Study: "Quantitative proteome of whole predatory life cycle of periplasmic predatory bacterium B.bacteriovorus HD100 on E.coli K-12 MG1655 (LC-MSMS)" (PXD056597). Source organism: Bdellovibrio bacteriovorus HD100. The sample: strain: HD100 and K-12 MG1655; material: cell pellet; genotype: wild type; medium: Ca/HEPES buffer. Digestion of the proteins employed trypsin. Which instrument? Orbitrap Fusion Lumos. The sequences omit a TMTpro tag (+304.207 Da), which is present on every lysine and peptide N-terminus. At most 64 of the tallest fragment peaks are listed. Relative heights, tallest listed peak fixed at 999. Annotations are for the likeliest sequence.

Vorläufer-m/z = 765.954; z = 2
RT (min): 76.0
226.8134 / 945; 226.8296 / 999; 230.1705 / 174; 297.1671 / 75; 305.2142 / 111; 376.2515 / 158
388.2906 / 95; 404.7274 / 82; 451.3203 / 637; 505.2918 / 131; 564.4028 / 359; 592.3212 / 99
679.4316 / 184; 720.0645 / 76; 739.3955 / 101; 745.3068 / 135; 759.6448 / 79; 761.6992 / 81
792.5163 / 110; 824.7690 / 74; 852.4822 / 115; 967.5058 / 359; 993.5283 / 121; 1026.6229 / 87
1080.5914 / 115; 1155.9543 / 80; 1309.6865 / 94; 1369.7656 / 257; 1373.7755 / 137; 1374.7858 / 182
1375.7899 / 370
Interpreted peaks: y1 +K 451.3203, y2 +L 564.4028, y3 +D 679.4316, y4 +I 792.5163, y6 +SF 1026.6229, b1 +A 376.2515, b2 +E 505.2918, b3 +S 592.3212, b4 +F 739.3955, b5 +I 852.4822, b6 +D 967.5058, b7 +L 1080.5914, whole tag 305.2142
Best candidate: AESFIDLK, very high
PTMs: only the fixed ones; Elemental formula: C58[13C]14H117N11[15N]4O20; Share of listed intensity explained: 39%; Cleavages seen: 7 of 7; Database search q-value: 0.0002; Species: Bdellovibrio bacteriovorus; Precursor neutral mass: 1529.893 Da